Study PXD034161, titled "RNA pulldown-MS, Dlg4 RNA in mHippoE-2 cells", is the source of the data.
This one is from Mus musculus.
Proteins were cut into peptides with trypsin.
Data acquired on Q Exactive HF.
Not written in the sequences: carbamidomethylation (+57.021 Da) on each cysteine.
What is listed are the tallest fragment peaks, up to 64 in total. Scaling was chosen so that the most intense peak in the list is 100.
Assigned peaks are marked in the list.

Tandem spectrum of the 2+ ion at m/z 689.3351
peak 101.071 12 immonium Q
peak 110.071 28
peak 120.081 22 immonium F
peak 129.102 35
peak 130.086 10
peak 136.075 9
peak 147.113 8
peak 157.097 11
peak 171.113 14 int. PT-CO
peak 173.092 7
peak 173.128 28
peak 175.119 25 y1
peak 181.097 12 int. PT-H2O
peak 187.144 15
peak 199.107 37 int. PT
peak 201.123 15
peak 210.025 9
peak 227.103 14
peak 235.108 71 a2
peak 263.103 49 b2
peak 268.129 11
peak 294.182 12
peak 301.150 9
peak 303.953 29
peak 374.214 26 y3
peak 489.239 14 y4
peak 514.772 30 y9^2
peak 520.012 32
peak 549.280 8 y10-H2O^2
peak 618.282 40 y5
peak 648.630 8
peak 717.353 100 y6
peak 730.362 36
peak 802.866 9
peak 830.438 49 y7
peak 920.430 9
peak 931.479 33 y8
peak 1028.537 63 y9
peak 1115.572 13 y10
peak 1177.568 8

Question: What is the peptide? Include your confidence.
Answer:
1) DFSPTIVEDQAR (prob. 99%)

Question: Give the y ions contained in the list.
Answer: y1, y3, y4, y5, y6, y7, y8, y9 and y10.

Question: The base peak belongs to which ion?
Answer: That's y6 at m/z 717.353, in other words the last 6 residues (VEDQAR), charge 1+.

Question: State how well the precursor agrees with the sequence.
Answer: A theoretical m/z of 689.3359 puts the error at -1.1 ppm.